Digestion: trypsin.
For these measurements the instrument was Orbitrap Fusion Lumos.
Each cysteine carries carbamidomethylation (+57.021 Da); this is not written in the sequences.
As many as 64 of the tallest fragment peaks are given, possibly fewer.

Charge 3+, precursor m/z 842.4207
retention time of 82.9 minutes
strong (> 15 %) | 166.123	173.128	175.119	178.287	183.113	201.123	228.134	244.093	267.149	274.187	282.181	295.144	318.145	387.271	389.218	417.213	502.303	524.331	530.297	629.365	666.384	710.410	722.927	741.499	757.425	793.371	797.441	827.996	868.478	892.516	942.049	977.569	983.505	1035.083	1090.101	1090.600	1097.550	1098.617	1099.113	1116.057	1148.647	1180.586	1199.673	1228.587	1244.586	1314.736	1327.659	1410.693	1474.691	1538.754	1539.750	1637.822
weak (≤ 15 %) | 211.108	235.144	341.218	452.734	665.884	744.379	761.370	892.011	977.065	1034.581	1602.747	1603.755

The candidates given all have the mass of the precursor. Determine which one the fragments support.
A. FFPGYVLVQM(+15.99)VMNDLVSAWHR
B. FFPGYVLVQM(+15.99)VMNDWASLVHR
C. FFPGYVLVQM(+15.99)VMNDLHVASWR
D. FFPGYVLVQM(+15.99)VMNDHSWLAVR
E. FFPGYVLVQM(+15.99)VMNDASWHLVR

Answer: E
Matched fragment ions of the b and y series: 10 for A, 11 for B, 10 for C, 11 for D and 15 for E.

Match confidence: almost certain, 98%
Ions assigned: 175.12 is y1, 267.15 is a2, 274.19 is y2, 295.14 is b2, 318.15 is internal-PGY, 341.22 is internal-LVQ, 387.27 is y3, 417.21 is internal-PGYV, 524.33 is y4, 530.30 is internal-PGYVL, 629.37 is internal-PGYVLV, 710.41 is y5, 744.38 is y19 3+, 793.37 is y13-NH3 2+, 797.44 is y6, 868.48 is y7, 983.51 is y8, 1097.55 is y9, 1116.06 is y19 2+, 1180.59 is b10-H2O, 1228.59 is y10, 1327.66 is y11, 1410.69 is b12-H2O, 1474.69 is y12, 1538.75 is y13-CH4SO, 1539.75 is y13-CH4SO isotope, 1602.75 is y13, 1603.76 is y13 isotope, 1637.82 is y14-CH4SO